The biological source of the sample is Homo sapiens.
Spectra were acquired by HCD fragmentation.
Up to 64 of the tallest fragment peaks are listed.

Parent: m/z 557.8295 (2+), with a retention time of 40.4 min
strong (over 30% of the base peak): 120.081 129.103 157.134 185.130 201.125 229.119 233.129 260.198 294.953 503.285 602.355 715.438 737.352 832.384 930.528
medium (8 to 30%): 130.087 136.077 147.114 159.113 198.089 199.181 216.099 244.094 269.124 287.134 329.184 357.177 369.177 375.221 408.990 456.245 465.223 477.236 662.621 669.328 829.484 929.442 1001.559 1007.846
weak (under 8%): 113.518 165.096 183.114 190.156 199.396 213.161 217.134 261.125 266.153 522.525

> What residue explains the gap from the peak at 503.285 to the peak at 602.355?
The difference is 99.070, which corresponds to valine (V), residue mass 99.068.

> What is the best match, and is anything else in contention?
IATNLVGADLK (99%)

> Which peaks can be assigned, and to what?
* 129.103 = y1-H2O
* 130.087 = y1-NH3
* 147.114 = y1
* 157.134 = a2
* 185.130 = b2
* 198.089 = int(TN-H2O)
* 201.125 = int(DL-CO)
* 213.161 = int(LV)
* 216.099 = int(TN)
* 229.119 = int(DL)
* 244.094 = int(GAD)
* 260.198 = y2
* 269.124 = int(ATN-H2O)
* 287.134 = int(ATN)
* 329.184 = int(TNL)
* 357.177 = int(GADL)
* 375.221 = y3
* 503.285 = y5
* 602.355 = y6
* 715.438 = y7
* 829.484 = y8
* 930.528 = y9
* 1001.559 = y10

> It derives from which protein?
Leucine-rich repeat neuronal protein 3 (LRRN3, Q9H3W5), residues 497 to 507.

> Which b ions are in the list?
b2.